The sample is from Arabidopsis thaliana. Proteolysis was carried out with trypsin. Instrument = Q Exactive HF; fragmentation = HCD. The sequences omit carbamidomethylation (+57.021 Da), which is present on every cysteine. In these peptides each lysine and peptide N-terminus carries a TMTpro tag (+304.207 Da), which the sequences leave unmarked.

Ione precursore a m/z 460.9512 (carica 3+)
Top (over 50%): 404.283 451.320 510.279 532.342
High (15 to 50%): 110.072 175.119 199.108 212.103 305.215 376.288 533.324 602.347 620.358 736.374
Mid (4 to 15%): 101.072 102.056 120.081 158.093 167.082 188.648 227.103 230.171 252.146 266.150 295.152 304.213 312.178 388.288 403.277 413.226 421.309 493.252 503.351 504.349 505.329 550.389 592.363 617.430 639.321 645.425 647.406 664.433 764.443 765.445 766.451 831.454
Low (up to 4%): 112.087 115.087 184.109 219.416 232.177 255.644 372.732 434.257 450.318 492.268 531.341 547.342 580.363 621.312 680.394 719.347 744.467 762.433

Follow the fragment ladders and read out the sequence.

The 3+ precursor ion, m/z 460.9512, has neutral mass 1379.832 Da.

y series | from C-terminus | start H2O + H+ (19.018):
y1 451.320: +432.302 = K(+304.21)
y2 550.389: +99.069 = V
y3 664.433: +114.044 = N
MH+ - last y ion: 716.41 = a stretch that the mass alone does not identify

The b-ion series, read from the N-terminus, with a start of 1.007 (one proton):
b1 404.283: +403.276 = V with the terminal +304.21
b2 533.324: +129.041 = E
b3 620.358: +87.034 = S
b5 831.454: +211.096 = possibly N + P (order not shown)
MH+ - H2O - last b ion: 531.37 = possibly K(+304.21) + V (order not shown)

Given the precursor mass, the b ion at 620.358 and the y ion at 664.433 break bonds that are 97.06 apart: P

Peptide match VESPNVK; calc. mass 1379.827 Da.

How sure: 99%
Marked peaks: 102.06 [imm. E]; 184.11 [internal PN-CO]; 212.10 [internal PN]; 305.22 [intact tag]; 372.73 [y4-NH3++]; 376.29 [a1+]; 404.28 [b1+]; 451.32 [y1+]; 505.33 [a2+]; 533.32 [b2+]; 550.39 [y2+]; 592.36 [a3+]; 602.35 [b3-H2O+]; 620.36 [b3+]; 647.41 [y3-NH3+]; 664.43 [y3+]; 831.45 [b5+]
Likely co-fragmented peptide: VQIPEPTHR/3 at m/z 460.93, with 175.12 [y1+]; 312.18 [y2+]; 413.23 [y3+]; 510.28 [y4+]; 532.34 [b2+]; 639.32 [y5+]; 645.43 [b3+]; 736.37 [y6+]